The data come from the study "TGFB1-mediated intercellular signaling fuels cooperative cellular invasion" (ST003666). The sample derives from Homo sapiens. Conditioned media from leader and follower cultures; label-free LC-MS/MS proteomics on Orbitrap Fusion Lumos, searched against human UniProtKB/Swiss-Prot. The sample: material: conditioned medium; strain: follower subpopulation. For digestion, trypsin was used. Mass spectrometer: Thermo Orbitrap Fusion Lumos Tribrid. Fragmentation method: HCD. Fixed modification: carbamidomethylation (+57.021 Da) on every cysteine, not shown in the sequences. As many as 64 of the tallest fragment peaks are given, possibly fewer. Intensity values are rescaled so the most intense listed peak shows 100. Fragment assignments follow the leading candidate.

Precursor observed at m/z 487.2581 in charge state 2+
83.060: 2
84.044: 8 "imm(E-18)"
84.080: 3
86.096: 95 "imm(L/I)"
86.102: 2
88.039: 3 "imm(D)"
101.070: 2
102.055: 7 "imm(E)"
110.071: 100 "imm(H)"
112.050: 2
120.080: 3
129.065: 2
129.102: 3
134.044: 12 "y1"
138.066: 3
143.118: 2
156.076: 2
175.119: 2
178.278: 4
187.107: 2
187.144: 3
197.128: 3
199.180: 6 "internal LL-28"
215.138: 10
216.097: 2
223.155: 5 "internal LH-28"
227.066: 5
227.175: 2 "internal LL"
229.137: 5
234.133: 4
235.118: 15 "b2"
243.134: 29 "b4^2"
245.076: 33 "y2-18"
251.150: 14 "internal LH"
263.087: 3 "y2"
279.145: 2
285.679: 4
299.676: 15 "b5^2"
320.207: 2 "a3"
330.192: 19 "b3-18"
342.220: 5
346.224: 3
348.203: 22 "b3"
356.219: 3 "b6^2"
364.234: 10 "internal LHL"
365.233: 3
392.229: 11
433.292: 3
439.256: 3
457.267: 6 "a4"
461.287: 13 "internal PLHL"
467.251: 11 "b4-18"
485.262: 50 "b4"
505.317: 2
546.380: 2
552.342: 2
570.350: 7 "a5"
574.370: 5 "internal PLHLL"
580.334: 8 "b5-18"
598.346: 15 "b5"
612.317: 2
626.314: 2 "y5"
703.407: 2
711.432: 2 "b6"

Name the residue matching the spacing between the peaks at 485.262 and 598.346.
The step is 113.084; leucine or isoleucine (L/I) has residue mass 113.084 and matches it.

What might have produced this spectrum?
HPLHLLED, secure